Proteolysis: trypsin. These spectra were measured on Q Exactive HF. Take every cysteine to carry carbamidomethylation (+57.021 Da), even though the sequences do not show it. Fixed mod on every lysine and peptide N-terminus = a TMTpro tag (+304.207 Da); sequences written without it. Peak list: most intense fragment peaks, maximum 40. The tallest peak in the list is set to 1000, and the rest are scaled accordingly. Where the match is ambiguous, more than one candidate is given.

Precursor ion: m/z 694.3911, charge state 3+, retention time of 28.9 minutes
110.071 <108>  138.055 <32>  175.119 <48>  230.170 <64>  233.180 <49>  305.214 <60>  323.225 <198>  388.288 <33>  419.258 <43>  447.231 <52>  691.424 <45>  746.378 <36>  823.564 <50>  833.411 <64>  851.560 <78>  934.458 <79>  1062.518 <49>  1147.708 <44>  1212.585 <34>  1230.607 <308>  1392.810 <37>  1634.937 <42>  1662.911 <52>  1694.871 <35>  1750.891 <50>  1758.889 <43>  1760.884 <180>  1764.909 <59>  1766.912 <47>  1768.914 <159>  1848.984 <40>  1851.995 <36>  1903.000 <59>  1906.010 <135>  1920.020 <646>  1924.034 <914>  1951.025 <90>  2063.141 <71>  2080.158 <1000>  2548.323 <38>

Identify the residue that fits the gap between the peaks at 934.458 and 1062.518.
They sit 128.060 apart, and that matches glutamine (Q) (residue mass 128.059).

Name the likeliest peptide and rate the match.
NKPAQTSGLEQGSR (secure, 99%)

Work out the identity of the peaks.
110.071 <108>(n/a)  138.055 <32>(n/a)  175.119 <48>(y1)  230.170 <64>(n/a)  233.180 <49>(n/a)  305.214 <60>(cleaved tag)  323.225 <198>(n/a)  388.288 <33>(n/a)  419.258 <43>(b1)  447.231 <52>(y4)  691.424 <45>(n/a)  746.378 <36>(y7)  823.564 <50>(a2)  833.411 <64>(y8)  851.560 <78>(b2)  934.458 <79>(y9)  1062.518 <49>(y10)  1147.708 <44>(b5)  1212.585 <34>(n/a)  1230.607 <308>(y12)  1392.810 <37>(b8)  1634.937 <42>(b10)  1662.911 <52>(y13)  1694.871 <35>(n/a)  1750.891 <50>(n/a)  1758.889 <43>(n/a)  1760.884 <180>(n/a)  1764.909 <59>(n/a)  1766.912 <47>(n/a)  1768.914 <159>(n/a)  1848.984 <40>(n/a)  1851.995 <36>(n/a)  1903.000 <59>(n/a)  1906.010 <135>(n/a)  1920.020 <646>(n/a)  1924.034 <914>(n/a)  1951.025 <90>(n/a)  2063.141 <71>(n/a)  2080.158 <1000>(n/a)  2548.323 <38>(n/a)

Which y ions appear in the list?
y1, y4, y7, y8, y9, y10, y12 and y13.

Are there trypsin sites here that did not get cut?
No, none.

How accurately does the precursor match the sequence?
The m/z should be 694.3913 in theory, so the error is -0.4 ppm.